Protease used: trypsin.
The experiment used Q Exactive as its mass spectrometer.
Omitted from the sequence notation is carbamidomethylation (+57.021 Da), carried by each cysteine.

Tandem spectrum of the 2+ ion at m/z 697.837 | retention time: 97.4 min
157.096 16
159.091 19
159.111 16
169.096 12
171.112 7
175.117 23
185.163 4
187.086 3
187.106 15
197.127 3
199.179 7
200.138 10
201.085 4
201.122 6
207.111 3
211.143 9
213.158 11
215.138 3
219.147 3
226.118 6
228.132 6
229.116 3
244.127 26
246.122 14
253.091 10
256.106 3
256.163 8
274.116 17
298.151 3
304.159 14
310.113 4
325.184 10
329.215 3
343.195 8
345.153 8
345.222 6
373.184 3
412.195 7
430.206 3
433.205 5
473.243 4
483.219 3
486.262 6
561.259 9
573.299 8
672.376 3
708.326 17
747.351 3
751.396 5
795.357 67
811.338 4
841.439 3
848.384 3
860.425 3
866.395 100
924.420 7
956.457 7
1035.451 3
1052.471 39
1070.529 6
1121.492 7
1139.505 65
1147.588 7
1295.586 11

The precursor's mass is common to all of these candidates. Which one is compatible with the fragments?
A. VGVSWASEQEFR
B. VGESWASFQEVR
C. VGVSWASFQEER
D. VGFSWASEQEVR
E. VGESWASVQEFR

C, VGVSWASFQEER. Count the b and y ions that match: 10 for A, 4 for B, 13 for C, 5 for D and 3 for E.

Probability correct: 0.99
Marked peaks: 157.096 [b2], 159.091 [immonium W], 159.111 [int. VS-CO], 169.096 [int. VS-H2O], 175.117 [y1], 187.106 [int. VS], 226.118 [int. GVS-H2O], 244.127 [int. GVS], 246.122 [int. SW-CO], 256.106 [int. SW-H2O], 256.163 [b3], 274.116 [int. SW], 304.159 [y2], 325.184 [b4-H2O], 343.195 [b4], 345.153 [int. SWA], 373.184 [int. VSW], 430.206 [int. GVSW], 433.205 [y3], 561.259 [y4], 708.326 [y5], 795.357 [y6], 848.384 [y7-H2O], 866.395 [y7], 1035.451 [y8-NH3], 1052.471 [y8], 1121.492 [y9-H2O], 1139.505 [y9], 1295.586 [y11]